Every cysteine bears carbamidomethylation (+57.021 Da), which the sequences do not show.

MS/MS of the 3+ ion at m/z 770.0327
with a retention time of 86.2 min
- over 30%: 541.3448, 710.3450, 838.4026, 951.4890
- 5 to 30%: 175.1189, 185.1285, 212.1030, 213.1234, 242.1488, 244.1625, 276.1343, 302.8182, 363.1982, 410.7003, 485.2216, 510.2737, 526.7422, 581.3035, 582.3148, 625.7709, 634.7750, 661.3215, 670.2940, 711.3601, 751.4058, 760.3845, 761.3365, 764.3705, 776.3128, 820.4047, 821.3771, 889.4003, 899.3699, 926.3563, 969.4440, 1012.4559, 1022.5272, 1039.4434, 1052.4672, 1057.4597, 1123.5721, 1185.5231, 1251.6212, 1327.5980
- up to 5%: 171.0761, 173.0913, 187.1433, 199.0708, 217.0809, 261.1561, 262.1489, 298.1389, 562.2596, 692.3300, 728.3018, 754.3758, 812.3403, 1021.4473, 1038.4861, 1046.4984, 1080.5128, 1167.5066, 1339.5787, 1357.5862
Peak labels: 175.1189 is y1; 262.1489 is y2; 363.1982 is y3; 510.2737 is y4; 581.3035 is y5; 710.3450 is y6; 838.4026 is y7; 951.4890 is y8; 1022.5272 is y9; 1123.5721 is y10; 1251.6212 is y11; 1046.4984 is y18 2+; 217.0809 is b2; 1057.4597 is b9; 1185.5231 is b10; 1357.5862 is b12; 692.3300 is y6-H2O; 820.4047 is y7-H2O; 821.3771 is y7-NH3; 410.7003 is y7-H2O 2+; 199.0708 is b2-H2O; 926.3563 is b8-H2O; 1039.4434 is b9-H2O; 1167.5066 is b10-H2O; 634.7750 is b11-H2O 2+; 1339.5787 is b12-H2O; 670.2940 is b12-H2O 2+; 173.0913 is int TA; 185.1285 is int AL; 242.1488 is int LQ; 728.3018 is int PYDHQS
Sequence: ESPYDHQSLQTALQEAFTSR
How sure: very strong
Modifications: none | Molecular formula: C99H150N28O36 | Calculated mass: 2307.0768 Da | Matched intensity: 52% | Source protein: Epithelial cell adhesion molecule (Epcam, Q99JW5) | Residues: 154-173 | Species: Mus musculus | Residues whose order the peaks leave open: E1-S2, P3-L9

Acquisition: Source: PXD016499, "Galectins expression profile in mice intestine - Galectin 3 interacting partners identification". The sample under study is from Mus musculus. Sample conditions: strain: C57BL/6; material: jejunum enterocytes. Digestion enzyme: trypsin. Fragmentation was done with HCD.